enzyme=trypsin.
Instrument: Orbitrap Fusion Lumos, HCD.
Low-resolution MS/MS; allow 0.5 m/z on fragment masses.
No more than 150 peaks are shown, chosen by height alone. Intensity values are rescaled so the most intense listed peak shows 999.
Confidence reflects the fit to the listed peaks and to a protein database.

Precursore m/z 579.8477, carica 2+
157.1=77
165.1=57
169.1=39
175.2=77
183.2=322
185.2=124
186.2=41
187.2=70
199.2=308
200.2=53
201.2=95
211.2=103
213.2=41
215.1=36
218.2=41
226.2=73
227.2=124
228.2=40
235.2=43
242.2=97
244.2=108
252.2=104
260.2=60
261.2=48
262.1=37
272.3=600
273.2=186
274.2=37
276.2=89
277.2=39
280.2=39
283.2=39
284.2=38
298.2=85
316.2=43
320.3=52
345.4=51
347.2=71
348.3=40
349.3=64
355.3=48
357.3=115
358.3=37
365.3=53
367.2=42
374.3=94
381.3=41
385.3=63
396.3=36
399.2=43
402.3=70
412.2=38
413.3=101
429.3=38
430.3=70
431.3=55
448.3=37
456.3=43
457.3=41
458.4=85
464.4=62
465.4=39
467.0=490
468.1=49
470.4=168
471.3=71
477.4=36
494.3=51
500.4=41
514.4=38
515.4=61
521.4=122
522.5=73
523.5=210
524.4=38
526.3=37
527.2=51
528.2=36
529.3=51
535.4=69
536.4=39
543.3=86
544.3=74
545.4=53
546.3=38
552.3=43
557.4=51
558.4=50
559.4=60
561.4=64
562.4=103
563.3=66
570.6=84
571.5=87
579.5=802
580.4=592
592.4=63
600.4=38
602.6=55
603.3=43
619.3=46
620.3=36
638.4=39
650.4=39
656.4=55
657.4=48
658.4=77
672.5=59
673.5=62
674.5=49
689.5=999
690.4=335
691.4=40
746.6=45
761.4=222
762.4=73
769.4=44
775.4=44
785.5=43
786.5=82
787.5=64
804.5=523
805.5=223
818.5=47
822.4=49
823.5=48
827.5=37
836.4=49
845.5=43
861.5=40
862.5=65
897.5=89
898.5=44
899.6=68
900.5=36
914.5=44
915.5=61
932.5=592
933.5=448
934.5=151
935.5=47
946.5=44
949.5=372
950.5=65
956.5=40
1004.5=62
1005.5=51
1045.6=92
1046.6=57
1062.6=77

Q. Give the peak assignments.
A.
260.2	y2 +LK
374.3	y3 +N
521.4	y4 +F
592.4	y5 +A
689.5	y6 +P
804.5	y7 +D
932.5	y8 +K
467.0	y8²⁺
1045.6	y9 +L
523.5	y9²⁺
227.2	b2 +IL
355.3	b3 +K
470.4	b4 +D
638.4	b6 +PA
785.5	b7 +F
899.6	b8 +N
242.2	y2-H2O
357.3	y3-NH3
786.5	y7-H2O
915.5	y8-NH3
199.2	a2
358.3	y3-NH3+i
471.3	b4+i
690.4	y6+i
805.5	y7+i
900.5	b8+i
933.5	y8+i
1046.6	y9+i

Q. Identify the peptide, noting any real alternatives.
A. ILKDPAFNLK - 99%

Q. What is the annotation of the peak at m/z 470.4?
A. The signal at m/z 470.4 corresponds to b4, namely the first 4 residues (ILKD), charge 1+.